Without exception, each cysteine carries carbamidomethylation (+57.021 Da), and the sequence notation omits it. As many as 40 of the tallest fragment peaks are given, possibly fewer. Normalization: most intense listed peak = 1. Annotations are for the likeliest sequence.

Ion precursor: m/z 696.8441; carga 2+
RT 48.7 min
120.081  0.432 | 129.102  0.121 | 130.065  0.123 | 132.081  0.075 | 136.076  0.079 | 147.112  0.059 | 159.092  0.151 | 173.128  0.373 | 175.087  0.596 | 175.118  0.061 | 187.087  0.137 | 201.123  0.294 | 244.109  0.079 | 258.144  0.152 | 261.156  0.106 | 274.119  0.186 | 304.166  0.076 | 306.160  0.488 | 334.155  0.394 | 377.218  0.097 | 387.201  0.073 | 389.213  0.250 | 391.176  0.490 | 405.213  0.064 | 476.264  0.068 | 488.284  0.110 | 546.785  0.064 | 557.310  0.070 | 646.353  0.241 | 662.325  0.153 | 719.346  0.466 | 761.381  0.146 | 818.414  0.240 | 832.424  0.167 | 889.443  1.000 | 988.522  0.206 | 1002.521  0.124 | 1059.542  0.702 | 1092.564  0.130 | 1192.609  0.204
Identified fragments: 147.112 y1 +K; 261.156 y2 +N; 389.213 y4 +GA; 488.284 y5 +V; 646.353 y7 +GT; 761.381 y8 +D; 832.424 y9 +A; 889.443 y10 +G; 1002.521 y11 +L; 1059.542 y12 +G; 334.155 b2 +FW; 391.176 b3 +G; 129.102 y1-H2O; 306.160 a2; 244.109 int(WG); 120.081 immonium F; 159.092 immonium W
Interpretation: FWGLGADGTVGANK
Confidence: 90%
Modified residues: none | Chemical formula: C63H93N17O19 | Theoretical neutral mass: 1391.6834 Da | Bond coverage: 10 of 13 | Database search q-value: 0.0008 | Precursor neutral mass: 1391.674 Da | Residues the ladder does not order: F1-W2, G8-T9, G11-A12
Further peaks fit a co-eluting peptide: TVGFVAVGPEGGFR [z=2] - 175.118 y1; 201.123 b2; 258.144 b3; 405.213 b4; 662.325 y6; 719.346 y7; 818.414 y8; 988.522 y10; 1192.609 y12

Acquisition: Proteolysis: trypsin.